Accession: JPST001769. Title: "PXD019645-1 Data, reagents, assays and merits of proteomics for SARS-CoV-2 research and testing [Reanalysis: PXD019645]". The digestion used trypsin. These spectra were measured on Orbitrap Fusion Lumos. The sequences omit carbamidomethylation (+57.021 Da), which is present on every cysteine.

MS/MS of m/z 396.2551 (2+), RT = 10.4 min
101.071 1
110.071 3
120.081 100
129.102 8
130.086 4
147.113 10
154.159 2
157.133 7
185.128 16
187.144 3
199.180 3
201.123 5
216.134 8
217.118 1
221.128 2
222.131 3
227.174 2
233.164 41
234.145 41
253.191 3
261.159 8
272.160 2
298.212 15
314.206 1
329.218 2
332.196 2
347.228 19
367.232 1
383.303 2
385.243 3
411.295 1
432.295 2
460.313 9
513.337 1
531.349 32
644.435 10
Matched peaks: y1 +K (147.113), y2 +S (234.145), y3 +I (347.228), y4 +L (460.313), y5 +A (531.349), y6 +L (644.435), b2 +FL (261.159), b3 +A (332.196), y1-H2O (129.102), y1-NH3 (130.086), y2-H2O (216.134), y2-NH3 (217.118), y3-H2O (329.218), y5-H2O (513.337), y6-NH3²⁺ (314.206), a2 (233.164), internal LA-CO (157.133), internal LA (185.128), internal LI-CO (199.180), internal IS (201.123), internal LI (227.174), internal LAL (298.212), internal ALIS (385.243), internal LALI (411.295), immonium F (120.081)
Best candidate: FLALISK
Confidence in the match: near certain, 99%
Alternative assignments: none close
Precursor mass error: +0.5 ppm
Share of listed intensity explained: 94%
Bonds covered: 6 of 6
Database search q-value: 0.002
Neutral mass: 790.496 Da
Stretches of unproven order: none